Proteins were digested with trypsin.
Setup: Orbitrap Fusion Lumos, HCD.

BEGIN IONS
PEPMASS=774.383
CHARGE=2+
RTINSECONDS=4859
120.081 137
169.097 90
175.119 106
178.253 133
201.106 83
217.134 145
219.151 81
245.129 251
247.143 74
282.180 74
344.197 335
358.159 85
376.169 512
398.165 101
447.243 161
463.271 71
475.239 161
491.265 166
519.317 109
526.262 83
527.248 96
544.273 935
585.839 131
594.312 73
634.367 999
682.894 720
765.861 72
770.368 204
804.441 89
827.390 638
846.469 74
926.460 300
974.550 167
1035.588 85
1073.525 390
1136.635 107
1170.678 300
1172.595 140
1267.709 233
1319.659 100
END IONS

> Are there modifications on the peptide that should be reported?
Negative.

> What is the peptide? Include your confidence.
MPFVFVGPEPGNEK
Match confidence: confident, 99%
Lower-ranked matches: nothing close

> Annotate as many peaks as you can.
544.273 (y5); 770.368 (y7); 827.390 (y8); 926.460 (y9); 1073.525 (y10); 1172.595 (y11); 1319.659 (y12); 376.169 (b3); 475.239 (b4); 526.262 (y5-H2O); 527.248 (y5-NH3); 358.159 (b3-H2O); 201.106 (a2); 447.243 (a4); 217.134 (internal PF-CO); 219.151 (internal FV-CO); 245.129 (internal PF); 247.143 (internal FV); 344.197 (internal PFV); 398.165 (internal EPGN); 491.265 (internal PFVF); 120.081 (imm. F)
Probable co-eluting peptide: LAPPPVGLAVDLGTTK [z=2] - 282.180 (b3); 519.317 (y5); 974.550 (y10); 1170.678 (y12)